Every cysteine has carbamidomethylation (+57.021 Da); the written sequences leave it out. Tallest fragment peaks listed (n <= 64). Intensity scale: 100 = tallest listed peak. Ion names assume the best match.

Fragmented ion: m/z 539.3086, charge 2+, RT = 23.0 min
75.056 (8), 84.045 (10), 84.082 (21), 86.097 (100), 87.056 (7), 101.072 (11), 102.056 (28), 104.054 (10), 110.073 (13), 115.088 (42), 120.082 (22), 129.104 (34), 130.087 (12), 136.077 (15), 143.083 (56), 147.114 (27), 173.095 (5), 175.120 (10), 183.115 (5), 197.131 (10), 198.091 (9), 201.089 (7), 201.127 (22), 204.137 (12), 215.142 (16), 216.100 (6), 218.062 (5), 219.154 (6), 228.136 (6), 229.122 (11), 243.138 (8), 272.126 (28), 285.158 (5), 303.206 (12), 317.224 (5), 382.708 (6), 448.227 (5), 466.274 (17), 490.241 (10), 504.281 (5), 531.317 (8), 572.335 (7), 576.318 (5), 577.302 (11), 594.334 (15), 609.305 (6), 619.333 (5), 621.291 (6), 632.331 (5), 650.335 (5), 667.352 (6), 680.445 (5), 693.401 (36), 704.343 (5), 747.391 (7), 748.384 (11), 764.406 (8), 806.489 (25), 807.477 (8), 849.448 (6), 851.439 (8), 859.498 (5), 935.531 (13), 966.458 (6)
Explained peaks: 147.114 = y1 +K | 303.206 = y3 +GV | 466.274 = y4 +Y | 594.334 = y5 +Q | 693.401 = y6 +V | 806.489 = y7 +I | 935.531 = y8 +E | 143.083 = b2 +AA | 272.126 = b3 +E | 129.104 = y1-H2O | 130.087 = y1-NH3 | 577.302 = y5-NH3 | 115.088 = a2 | 173.095 = AE-CO internal | 201.089 = AE internal | 215.142 = EI-CO internal | 228.136 = VQ internal | 243.138 = EI internal | 448.227 = VQYG internal | 84.045 = imm E-H2O | 84.082 = imm K-NH3 | 86.097 = imm L/I | 101.072 = imm Q | 102.056 = imm E | 136.077 = imm Y
Candidate: AAEIVQYGVK
Match confidence: 99%
Modified residues: none
Error: +14.9 ppm
Intensity explained: 65%
Cleavages seen: 7 of 9
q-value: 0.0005
Organism: Homo sapiens
Specificity: one end was not made by the enzyme
Stretches of unproven order: G8-V9

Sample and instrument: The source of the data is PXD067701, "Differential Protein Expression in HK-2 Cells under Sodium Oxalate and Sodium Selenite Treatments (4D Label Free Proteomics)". Species sampled: Homo sapiens. Conditions of this sample: strain: HK-2; material: cells. Protein cleavage by trypsin. The mass spectrometer used was Q Exactive, with HCD as the fragmentation method.